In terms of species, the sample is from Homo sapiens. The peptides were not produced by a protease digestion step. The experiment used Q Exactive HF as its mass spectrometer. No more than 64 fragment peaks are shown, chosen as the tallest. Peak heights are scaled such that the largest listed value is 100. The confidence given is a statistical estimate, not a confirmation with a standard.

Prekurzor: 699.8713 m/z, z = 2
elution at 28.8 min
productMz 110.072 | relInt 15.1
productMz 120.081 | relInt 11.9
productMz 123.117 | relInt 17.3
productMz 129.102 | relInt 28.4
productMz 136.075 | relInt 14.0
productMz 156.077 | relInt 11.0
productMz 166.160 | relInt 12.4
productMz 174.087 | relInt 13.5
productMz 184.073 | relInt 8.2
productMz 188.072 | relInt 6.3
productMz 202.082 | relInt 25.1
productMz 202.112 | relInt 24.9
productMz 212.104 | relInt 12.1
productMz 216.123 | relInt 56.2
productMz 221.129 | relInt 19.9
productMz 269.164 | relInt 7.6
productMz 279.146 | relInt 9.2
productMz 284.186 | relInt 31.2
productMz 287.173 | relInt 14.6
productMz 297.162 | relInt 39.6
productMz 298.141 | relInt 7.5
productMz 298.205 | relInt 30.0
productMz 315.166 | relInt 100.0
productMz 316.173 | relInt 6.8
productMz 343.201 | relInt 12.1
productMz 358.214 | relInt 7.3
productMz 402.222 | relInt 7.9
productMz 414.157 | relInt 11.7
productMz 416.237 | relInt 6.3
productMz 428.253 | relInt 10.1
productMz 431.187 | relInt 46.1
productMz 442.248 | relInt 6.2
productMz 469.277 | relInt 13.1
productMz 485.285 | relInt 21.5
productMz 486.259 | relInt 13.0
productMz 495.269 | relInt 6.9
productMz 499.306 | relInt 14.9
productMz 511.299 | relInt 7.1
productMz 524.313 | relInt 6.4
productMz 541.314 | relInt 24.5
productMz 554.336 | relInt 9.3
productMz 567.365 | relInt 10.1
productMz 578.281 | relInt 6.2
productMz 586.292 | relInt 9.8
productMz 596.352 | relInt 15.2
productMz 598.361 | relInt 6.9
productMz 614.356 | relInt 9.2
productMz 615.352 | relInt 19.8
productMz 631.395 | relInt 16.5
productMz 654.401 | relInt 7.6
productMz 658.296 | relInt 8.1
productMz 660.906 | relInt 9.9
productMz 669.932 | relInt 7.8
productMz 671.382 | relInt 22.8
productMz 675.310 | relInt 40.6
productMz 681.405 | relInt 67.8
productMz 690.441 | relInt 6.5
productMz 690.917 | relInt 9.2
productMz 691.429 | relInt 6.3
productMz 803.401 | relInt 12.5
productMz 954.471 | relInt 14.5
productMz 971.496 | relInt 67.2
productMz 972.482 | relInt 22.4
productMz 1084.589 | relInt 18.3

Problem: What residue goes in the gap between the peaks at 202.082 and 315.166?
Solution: Taking the difference yields 113.084, in agreement with leucine or isoleucine (L/I), residue mass 113.084.

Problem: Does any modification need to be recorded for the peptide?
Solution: No reportable modification.

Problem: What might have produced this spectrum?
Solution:
1. NSILPAKPFPNSN (confidence 0.99)

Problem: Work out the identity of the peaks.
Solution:
* 120.081 = Imm-F
* 174.087 = a2
* 184.073 = b2-H2O
* 202.082 = b2
* 287.173 = a3
* 298.141 = b3-NH3
* 315.166 = b3
* 414.157 = y4-NH3
* 428.253 = b4
* 431.187 = y4
* 486.259 = y9++
* 524.313 = b10-H2O++
* 541.314 = internal PAKPF
* 596.352 = b6
* 658.296 = y6-NH3
* 675.310 = y6
* 803.401 = y7
* 954.471 = y9-NH3
* 971.496 = y9
* 1084.589 = y10

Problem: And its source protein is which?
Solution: Lymphocyte cytosolic protein 2 (LCP2, Q13094), residues 158 to 170.

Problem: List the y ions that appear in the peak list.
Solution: y4, y6, y7, y9 and y10.